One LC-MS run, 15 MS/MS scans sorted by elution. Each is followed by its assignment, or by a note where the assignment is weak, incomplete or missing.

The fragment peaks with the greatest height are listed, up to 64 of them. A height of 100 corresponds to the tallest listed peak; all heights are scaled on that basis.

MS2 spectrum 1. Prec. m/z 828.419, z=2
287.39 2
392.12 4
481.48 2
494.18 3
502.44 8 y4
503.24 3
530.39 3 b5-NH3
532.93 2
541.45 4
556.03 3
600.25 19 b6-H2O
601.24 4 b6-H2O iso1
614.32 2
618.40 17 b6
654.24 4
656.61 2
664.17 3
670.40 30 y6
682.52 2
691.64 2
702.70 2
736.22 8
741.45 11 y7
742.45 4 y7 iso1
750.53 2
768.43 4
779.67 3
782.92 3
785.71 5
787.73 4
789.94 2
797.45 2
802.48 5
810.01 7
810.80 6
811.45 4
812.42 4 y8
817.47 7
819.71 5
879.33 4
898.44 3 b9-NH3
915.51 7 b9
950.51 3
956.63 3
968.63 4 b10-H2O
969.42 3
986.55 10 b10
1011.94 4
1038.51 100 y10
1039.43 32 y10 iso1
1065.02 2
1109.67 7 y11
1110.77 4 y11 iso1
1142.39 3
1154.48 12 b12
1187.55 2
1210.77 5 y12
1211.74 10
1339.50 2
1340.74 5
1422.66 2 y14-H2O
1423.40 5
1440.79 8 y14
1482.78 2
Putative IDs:
1) SKTETAPEAAPAPTER - 99%

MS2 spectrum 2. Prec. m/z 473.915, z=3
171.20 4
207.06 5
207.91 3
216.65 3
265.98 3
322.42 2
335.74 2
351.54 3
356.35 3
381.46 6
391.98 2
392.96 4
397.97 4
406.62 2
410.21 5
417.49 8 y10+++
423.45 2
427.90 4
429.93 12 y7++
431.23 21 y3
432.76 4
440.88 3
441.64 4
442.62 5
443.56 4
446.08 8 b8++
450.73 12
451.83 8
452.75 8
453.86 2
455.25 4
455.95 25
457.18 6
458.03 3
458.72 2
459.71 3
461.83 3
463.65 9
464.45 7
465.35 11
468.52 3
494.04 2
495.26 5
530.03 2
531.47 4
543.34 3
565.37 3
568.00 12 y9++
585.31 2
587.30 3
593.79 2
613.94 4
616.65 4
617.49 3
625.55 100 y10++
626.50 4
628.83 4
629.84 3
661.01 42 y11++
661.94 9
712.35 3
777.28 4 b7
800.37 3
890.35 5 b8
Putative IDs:
1) VADM[Oxidation]ESKLVQQR - 95%

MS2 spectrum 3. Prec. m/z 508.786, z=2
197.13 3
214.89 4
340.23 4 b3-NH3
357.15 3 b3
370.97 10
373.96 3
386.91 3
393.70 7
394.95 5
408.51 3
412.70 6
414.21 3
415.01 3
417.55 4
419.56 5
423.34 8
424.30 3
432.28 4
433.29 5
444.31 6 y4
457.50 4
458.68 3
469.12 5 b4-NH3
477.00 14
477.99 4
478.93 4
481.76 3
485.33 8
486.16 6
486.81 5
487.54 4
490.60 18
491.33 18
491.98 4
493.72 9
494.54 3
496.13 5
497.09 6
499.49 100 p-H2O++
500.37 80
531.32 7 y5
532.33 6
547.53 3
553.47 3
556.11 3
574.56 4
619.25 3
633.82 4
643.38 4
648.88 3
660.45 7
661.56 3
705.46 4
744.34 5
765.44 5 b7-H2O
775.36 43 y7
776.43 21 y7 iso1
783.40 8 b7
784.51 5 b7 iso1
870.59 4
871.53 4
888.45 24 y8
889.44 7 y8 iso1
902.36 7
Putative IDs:
1) KIDESPLSK - 98%

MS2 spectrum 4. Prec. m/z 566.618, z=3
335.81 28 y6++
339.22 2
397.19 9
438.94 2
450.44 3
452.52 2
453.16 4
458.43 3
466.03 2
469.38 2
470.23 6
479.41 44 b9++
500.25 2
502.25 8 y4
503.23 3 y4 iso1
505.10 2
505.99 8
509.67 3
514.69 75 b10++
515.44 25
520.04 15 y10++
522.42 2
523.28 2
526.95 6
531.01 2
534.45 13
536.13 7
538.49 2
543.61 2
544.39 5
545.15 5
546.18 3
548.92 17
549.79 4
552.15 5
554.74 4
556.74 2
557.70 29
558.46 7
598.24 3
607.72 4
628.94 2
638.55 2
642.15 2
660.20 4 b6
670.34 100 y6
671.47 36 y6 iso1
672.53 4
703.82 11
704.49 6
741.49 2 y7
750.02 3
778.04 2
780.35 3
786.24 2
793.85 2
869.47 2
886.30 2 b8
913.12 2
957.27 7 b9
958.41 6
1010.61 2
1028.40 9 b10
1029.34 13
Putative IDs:
1) [Acetyl]-SKTETAPEAAPAPTER - 90%

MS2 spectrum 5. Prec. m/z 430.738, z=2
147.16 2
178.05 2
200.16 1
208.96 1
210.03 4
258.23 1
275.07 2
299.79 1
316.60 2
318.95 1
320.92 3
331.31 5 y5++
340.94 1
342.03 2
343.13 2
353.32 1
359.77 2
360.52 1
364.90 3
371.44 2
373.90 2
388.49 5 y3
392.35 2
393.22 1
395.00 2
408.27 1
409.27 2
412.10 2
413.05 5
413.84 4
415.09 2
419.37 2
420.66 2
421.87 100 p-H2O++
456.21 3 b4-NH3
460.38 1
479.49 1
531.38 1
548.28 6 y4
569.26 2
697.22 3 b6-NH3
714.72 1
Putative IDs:
1) QALC[Carbamidomethyl]LQK - 85%
2) anything else - 15%

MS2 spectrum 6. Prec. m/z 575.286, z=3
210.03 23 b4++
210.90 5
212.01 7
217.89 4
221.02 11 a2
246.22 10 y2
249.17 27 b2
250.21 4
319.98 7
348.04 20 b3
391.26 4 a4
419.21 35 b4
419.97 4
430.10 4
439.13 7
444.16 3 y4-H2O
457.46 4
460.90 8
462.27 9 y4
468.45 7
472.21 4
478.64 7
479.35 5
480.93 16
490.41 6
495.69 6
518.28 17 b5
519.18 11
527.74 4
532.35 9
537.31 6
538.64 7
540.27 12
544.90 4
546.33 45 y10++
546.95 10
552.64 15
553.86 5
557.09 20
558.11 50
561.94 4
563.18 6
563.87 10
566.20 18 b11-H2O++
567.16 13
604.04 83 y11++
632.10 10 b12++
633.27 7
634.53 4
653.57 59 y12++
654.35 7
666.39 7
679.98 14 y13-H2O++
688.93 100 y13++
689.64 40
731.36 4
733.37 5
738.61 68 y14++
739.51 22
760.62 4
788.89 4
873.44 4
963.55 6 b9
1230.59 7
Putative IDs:
1) [Gln->pyro-Glu]-QHVAVDSSRGELSEAR - 98%

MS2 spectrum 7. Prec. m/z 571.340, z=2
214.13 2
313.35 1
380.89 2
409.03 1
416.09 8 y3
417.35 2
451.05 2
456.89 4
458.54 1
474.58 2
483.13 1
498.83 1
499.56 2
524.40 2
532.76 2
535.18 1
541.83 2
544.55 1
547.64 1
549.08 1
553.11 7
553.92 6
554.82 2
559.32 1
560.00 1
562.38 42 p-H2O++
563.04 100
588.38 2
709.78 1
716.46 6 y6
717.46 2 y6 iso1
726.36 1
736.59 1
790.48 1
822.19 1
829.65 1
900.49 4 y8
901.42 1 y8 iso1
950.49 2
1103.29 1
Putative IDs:
1) QIALQGDLKR - 70%
2) anything else - 30%

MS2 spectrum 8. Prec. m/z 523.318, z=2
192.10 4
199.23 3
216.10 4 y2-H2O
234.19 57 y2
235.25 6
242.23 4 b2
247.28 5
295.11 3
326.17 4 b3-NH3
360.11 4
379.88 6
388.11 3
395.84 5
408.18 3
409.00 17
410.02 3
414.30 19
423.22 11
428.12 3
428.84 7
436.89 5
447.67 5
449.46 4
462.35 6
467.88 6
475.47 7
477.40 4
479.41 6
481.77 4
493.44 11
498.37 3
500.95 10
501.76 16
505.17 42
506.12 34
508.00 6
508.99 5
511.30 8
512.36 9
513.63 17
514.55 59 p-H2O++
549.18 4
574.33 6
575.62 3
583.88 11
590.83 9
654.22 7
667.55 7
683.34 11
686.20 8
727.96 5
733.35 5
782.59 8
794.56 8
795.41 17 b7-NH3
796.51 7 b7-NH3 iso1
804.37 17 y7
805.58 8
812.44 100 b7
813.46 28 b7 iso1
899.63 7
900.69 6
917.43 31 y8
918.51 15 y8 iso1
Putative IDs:
1) KLTQLIDSK - 85%
2) anything else - 15%

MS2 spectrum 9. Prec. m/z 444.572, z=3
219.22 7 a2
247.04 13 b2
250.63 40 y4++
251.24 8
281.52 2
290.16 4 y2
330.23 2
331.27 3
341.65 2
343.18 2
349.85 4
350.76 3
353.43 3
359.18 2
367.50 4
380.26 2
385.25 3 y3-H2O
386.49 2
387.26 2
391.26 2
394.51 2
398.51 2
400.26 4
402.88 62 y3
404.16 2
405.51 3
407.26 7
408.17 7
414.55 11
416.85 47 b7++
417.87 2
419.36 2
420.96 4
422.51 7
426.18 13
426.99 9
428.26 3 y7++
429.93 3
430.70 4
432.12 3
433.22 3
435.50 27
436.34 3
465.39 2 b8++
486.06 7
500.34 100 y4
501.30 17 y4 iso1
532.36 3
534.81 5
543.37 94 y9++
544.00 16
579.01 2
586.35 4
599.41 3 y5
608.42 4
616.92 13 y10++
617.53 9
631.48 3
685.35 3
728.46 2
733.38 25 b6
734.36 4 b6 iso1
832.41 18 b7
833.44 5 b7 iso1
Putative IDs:
1) VFDDKQVPLDR - 98%

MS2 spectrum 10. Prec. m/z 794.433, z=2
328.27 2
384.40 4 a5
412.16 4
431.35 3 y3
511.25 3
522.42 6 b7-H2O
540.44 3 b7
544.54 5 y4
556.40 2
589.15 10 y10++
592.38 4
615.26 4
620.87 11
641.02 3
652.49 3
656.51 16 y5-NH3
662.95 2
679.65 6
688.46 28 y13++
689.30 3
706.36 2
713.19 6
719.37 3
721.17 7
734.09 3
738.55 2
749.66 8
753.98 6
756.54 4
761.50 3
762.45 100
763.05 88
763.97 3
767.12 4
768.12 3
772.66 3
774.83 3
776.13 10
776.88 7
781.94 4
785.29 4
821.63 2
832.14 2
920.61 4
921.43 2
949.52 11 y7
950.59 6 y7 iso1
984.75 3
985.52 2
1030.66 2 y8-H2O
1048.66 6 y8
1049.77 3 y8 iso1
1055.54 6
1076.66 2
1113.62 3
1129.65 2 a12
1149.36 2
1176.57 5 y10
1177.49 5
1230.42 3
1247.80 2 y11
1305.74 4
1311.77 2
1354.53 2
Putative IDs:
1) LVAGAGAVEM[Oxidation]ELQRK - 98%

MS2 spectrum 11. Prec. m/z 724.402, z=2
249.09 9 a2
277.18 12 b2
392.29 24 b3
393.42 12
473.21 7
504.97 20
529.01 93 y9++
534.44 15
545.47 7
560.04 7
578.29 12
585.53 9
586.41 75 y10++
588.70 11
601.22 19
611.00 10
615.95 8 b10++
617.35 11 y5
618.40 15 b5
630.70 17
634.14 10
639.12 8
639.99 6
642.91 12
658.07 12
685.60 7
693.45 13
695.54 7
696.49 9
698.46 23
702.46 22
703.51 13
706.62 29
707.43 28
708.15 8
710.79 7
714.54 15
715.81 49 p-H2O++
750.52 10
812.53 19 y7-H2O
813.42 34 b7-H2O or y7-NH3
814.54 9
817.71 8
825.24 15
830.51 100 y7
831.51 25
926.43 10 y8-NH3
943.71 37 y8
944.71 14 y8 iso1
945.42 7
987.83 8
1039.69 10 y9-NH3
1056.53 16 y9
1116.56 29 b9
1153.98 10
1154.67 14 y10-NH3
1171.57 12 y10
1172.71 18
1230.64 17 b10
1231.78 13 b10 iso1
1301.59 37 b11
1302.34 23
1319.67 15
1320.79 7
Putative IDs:
1) YLDLIVNRENAK - 99%

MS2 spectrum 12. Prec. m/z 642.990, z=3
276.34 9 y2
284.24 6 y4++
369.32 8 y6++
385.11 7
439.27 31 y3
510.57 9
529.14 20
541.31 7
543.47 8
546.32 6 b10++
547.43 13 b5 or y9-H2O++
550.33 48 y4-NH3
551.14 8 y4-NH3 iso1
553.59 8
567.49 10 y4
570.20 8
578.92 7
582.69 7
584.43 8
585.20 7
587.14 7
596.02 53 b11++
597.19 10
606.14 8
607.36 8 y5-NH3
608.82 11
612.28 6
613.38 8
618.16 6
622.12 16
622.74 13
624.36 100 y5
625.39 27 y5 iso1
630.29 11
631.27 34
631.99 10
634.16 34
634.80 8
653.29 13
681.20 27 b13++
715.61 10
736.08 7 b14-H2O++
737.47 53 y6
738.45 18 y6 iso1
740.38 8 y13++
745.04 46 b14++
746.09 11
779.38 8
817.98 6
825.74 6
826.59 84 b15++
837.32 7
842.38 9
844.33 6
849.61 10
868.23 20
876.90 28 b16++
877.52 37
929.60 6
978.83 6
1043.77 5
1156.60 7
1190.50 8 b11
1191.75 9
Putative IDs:
1) HVNPVTPADC[Carbamidomethyl]VLGQYTR - 99%

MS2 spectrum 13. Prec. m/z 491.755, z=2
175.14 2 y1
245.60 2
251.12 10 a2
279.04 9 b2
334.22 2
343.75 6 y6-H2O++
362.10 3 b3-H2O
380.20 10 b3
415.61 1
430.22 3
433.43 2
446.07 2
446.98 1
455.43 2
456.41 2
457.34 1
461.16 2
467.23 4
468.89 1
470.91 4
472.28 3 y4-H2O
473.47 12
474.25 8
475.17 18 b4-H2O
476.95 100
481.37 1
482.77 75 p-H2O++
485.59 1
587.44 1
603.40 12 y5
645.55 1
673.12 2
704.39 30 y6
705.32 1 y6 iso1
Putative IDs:
1) DYTLPAFR - 75%
2) anything else - 25%

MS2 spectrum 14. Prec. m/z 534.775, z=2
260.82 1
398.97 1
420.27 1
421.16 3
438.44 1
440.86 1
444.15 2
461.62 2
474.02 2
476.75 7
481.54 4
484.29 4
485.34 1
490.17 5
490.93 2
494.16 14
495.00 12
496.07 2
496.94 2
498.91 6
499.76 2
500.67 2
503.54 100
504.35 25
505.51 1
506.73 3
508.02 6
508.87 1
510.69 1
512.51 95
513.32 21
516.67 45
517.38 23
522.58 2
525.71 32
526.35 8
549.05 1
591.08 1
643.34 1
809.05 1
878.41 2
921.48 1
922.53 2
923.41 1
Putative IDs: no confident match

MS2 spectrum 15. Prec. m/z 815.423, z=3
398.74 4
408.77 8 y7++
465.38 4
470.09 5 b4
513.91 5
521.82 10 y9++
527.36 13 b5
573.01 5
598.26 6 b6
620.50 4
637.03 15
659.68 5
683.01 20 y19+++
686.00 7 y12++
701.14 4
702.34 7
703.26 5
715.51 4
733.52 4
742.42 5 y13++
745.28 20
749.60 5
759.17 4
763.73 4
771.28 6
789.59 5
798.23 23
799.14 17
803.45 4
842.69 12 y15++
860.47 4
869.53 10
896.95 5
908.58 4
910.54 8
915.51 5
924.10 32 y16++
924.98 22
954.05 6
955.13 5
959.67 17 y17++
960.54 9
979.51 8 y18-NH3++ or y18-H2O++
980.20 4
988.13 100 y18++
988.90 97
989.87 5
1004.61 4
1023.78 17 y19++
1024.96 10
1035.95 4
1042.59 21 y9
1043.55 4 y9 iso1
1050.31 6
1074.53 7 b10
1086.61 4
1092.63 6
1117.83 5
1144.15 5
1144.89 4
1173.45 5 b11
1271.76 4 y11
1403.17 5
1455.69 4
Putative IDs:
1) [Gln->pyro-Glu]-QTWAGAYAELVKTPENAENLKK - 99%

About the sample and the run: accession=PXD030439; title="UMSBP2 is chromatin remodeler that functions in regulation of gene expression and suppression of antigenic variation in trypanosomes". The specimen is from Trypanosoma brucei. Cell lysate passed over TbUMSBP2 affinity column; high-salt eluates separated by SDS-PAGE, bands excised and trypsin-digested; peptides analysed by LC-MS/MS on LTQ Orbitrap. The digesting enzyme was trypsin. Data were collected with CID fragmentation on LTQ Orbitrap. Fragments were measured at unit resolution, so match them within 0.5 m/z.